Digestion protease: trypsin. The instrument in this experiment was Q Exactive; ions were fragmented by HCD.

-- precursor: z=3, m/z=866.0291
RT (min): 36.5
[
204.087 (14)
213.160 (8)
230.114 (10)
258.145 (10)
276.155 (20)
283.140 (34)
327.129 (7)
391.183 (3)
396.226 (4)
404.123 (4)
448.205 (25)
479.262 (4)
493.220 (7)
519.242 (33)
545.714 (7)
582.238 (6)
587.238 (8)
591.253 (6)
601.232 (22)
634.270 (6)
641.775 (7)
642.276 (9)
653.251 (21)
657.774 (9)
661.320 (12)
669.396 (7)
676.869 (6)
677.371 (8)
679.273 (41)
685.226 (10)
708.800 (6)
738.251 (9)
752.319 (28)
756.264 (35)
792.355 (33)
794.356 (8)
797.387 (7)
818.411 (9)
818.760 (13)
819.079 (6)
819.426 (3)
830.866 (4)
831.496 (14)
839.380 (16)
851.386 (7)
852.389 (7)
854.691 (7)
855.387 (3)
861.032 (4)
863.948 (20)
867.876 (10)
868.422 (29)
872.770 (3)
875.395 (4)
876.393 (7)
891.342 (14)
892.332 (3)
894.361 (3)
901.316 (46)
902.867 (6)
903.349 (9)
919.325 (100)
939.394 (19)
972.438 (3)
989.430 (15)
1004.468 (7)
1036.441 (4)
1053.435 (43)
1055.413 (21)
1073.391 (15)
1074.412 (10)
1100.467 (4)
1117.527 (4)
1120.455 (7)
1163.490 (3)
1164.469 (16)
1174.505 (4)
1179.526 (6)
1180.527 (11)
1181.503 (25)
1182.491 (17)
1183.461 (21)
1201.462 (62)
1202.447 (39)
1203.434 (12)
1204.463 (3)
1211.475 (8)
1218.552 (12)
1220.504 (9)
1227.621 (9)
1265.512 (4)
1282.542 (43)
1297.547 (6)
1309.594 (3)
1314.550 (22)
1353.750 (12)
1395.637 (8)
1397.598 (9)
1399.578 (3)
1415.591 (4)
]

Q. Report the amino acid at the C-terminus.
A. It is lysine (K).

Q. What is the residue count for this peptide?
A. Length: 22 residues.

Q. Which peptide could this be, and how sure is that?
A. EEC(+57.02)EHAYPGQITQNM(+15.99)LC(+57.02)AGDEK, 99%

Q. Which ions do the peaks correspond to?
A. y2 276.16; y3 391.18; y4 448.21; y5 519.24; y6 679.27; y7 792.36; y8 939.39; y9 1053.44; y10 1181.50; y10^2+ 591.25; y11 1282.54; y11^2+ 641.78; y12 1395.64; y15^2+ 839.38; b5 685.23; b6 756.26; b7 919.33; b9 1073.39; b10 1201.46; b10^2+ 601.23; b11 1314.55; b11^2+ 657.77; b12 1415.59; b15^2+ 902.87; y2-H2O 258.15; y8-CH4SO 875.40; y9-CH4SO 989.43; y10-H2O 1163.49; y10-NH3 1164.47; y10-H2O^2+ 582.24; y11-CH4SO 1218.55; y11-NH3 1265.51; y15-NH3^2+ 830.87; b6-H2O 738.25; b7-H2O 901.32; b10-H2O 1183.46; b12-H2O 1397.60; b15-NH3^2+ 894.36; int TQ 230.11; int PGQ 283.14; int PGQI 396.23; int C(+57.02)AGD 404.12; y11^2+ isotope 642.28

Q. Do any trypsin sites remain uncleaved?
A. None.

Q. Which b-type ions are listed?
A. b5, b6, b7, b9, b10, b11, b12 and b15.